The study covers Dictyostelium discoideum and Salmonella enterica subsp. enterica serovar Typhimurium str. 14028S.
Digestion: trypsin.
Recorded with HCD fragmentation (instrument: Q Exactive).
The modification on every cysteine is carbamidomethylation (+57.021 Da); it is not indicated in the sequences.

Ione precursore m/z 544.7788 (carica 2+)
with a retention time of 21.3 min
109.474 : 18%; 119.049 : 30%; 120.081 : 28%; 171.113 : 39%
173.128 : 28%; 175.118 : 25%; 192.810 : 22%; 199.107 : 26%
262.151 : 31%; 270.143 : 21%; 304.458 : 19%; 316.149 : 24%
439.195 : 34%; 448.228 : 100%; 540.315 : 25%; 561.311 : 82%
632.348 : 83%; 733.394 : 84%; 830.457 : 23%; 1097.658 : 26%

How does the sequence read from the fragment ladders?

With a charge of 2+, the precursor at m/z 544.7788 amounts to 1087.543 Da as a neutral molecule.

Here is the y series, read from the C-terminus and starting from water plus a proton (19.018):
y1 175.118: +156.100 = R
y2 262.151: +87.033 = S
y3 448.228: +186.077 = W
y4 561.311: +113.083 = L/I
y5 632.348: +71.037 = A
y6 733.394: +101.046 = T
Beyond the last y ion, up to the whole peptide (MH+): 355.16 = a gap that this step does not resolve

Sequence with mass gaps: (355.16 Da)TALWSR. Leu and Ile weigh the same, so both are written L.

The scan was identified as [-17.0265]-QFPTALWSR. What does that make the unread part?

Gap 355.16 -> [-17.0265]-QFP (355.153)
Calculated mass 1087.545 Da; observed 1087.543 Da.

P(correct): 0.99
Peak assignments: 175.118 (y1); 262.151 (y2); 448.228 (y3); 561.311 (y4); 632.348 (y5); 733.394 (y6); 439.195 (b4-H2O); 171.113 (int. PT-CO); 199.107 (int. PT); 270.143 (int. PTA); 120.081 (imm F)